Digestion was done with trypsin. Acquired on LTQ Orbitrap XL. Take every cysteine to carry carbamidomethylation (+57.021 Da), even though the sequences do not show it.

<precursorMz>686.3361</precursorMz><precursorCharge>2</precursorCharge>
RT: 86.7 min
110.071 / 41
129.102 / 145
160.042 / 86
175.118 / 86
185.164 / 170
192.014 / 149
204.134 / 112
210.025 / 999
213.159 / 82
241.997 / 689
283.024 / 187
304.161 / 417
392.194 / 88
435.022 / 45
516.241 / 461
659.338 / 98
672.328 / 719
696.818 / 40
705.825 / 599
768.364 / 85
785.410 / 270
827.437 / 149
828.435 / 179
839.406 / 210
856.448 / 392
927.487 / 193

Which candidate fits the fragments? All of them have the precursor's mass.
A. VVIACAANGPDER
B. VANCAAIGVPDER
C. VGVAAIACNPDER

B, that is, VANCAAIGVPDER.

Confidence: high
What each peak is: 672.33 = y6, 516.24 = y4, 304.16 = y2, 785.41 = y7, 839.41 = b9-NH3, 927.49 = y9, 175.12 = y1